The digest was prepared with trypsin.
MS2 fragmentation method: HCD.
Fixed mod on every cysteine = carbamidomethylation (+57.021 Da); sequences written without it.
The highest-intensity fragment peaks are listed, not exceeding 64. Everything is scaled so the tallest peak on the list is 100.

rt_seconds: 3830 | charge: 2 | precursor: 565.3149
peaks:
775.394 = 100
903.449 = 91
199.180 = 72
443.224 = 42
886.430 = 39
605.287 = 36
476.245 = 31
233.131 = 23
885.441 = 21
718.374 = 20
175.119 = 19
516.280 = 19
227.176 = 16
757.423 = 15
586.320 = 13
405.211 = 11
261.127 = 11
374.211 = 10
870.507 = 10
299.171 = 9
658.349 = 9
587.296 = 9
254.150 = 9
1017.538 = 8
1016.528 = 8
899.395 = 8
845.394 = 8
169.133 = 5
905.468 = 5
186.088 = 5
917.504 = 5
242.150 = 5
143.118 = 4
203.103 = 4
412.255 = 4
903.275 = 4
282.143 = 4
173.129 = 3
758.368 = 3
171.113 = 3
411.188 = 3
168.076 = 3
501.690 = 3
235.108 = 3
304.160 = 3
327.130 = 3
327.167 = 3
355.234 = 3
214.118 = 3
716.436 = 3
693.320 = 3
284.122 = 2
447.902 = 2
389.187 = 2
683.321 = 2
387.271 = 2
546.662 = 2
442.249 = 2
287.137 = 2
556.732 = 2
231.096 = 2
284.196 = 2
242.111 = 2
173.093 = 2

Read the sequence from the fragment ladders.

Precursor m/z 565.3149, charge 2+, neutral mass 1128.615 Da.

y ladder from the C-terminus, baseline water + proton = 19.018:
y1 175.119: +156.101 = R
y2 304.160: +129.041 = E
y3 405.211: +101.051 = T
y4 476.245: +71.034 = A
y5 605.287: +129.042 = E
y6 718.374: +113.087 = L/I
y7 775.394: +57.020 = G
y8 903.449: +128.055 = Q
y9 1016.528: +113.079 = L/I
Subtract the last y ion from the whole peptide (MH+): 113.09 = L/I

b series | from N-terminus | start H+ (1.007):
b2 227.176: +226.169 = perhaps L/I + L/I
b3 355.234: +128.058 = Q
b4 412.255: +57.021 = G

This spectrum was matched to IIQGIEATER, which has a computed mass of 1128.614 Da. Note that the steps do not separate L from I.

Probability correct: 0.99
Explained peaks:
* 143.118 = GI-28 internal
* 171.113 = GI internal
* 173.093 = AT internal
* 175.119 = y1
* 186.088 = QG internal
* 199.180 = a2
* 203.103 = TE-28 internal
* 227.176 = b2
* 231.096 = TE internal
* 242.150 = IQ internal
* 287.137 = y2-17
* 299.171 = IQG internal
* 304.160 = y2
* 355.234 = b3
* 405.211 = y3
* 412.255 = b4
* 443.224 = y8-18^2+
* 476.245 = y4
* 605.287 = y5
* 718.374 = y6
* 758.368 = y7-17
* 775.394 = y7
* 885.441 = y8-18
* 886.430 = y8-17
* 903.449 = y8
* 1016.528 = y9
* 1017.538 = y9 iso1
Probably co-isolated: M[Oxidation]IIVAAPSGAGK (2+, m/z 565.82): b2 261.127, b3 374.211, y6 516.280, y8 658.349, y9 757.423, y10 870.507